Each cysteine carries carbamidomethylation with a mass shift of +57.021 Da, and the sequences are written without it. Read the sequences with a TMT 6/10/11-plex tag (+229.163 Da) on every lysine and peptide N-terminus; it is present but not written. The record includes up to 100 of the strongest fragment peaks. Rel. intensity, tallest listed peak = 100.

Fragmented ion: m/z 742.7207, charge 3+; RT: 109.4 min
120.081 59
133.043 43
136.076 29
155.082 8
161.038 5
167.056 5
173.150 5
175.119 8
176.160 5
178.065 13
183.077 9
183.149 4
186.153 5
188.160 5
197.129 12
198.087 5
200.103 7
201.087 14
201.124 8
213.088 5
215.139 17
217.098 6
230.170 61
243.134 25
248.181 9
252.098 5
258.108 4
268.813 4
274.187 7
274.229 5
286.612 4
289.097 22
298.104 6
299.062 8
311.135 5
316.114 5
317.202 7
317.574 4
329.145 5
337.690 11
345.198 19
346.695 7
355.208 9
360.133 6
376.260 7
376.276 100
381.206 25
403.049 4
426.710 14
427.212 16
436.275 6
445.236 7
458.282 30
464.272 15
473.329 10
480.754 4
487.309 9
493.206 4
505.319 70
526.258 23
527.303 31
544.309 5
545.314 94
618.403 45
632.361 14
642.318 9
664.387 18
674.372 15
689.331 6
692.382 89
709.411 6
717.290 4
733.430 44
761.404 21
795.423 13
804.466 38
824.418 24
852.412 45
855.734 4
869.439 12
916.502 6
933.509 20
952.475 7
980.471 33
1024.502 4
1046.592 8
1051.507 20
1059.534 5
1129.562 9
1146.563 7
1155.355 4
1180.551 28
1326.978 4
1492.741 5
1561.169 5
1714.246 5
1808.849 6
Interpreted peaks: 376.276 -> y1; 545.314 -> b3; 692.382 -> b4; 505.319 -> y2; 230.170 -> tag ion; 120.081 -> immonium F; 618.403 -> y3; 852.412 -> b5; 733.430 -> y4; 133.043 -> immonium C(cam); 804.466 -> y5; 980.471 -> b6; 527.303 -> b3-H2O; 458.282 -> b2; 1180.551 -> b8; 243.134 -> internal-EL; 824.418 -> a5; 289.097 -> internal-CQ; 933.509 -> y6; 1051.507 -> b7; 345.198 -> b1; 664.387 -> a4; 215.139 -> internal-EL-CO; 674.372 -> b4-H2O; 201.087 -> internal-AE; 487.309 -> y2-H2O; 183.077 -> internal-AE-H2O; 201.124 -> internal-LS; 1046.592 -> y7; 200.103 -> internal-QA; 317.202 -> a1; 952.475 -> a6; 298.104 -> internal-EAD-H2O; 360.133 -> internal-CQA; 311.135 -> internal-QAE-H2O; 329.145 -> internal-QAE; 316.114 -> internal-EAD
Peptide: DLSFCQAELEADLEK - 99%
Chemical formula: C91[13C]8H158N20[15N]2O33S; Theoretical neutral mass: 2225.1291 Da; Precursor mass error: +5.0 ppm; Matched intensity: 69%; Bond coverage: 14 of 14; Protein: Sorbin and SH3 domain-containing protein 1 (Sorbs1, Q62417); Neutral mass: 2225.140 Da

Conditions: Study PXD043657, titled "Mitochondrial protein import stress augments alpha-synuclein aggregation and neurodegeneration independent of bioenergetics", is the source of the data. Species sampled: Mus musculus. Sample details: material: spinal cord, Triton X-100 insoluble fraction; extract: 0.5% Triton X-100 insoluble fraction. The digestion used trypsin. Instrument = Orbitrap Fusion Lumos.